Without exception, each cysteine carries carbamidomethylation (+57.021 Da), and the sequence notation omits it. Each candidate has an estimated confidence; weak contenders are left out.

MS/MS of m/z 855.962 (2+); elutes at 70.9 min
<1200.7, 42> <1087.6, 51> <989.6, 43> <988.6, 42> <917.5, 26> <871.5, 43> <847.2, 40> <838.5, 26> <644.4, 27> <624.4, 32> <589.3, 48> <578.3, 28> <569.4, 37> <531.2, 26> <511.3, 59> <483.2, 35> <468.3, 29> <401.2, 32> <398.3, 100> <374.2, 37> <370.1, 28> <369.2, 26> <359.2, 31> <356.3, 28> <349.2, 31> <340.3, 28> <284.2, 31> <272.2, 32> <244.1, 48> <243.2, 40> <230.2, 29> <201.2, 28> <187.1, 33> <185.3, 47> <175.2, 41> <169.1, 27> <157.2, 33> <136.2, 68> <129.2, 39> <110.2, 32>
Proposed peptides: no reliable match
Neutral mass: 1709.909 Da

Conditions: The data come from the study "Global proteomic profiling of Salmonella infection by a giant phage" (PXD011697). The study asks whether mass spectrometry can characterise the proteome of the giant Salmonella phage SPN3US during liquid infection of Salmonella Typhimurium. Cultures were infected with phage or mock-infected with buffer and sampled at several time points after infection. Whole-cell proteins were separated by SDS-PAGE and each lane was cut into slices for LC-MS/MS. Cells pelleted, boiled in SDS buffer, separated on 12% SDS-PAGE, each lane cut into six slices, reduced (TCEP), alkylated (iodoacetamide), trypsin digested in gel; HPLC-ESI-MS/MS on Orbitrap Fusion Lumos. The sample: organism: Salmonella enterica serovar Typhimurium; material: cells; medium: M9CA medium with glucose. Digested with trypsin. Spectra from Orbitrap Fusion Lumos. Fragment m/z values are accurate only to about 0.5.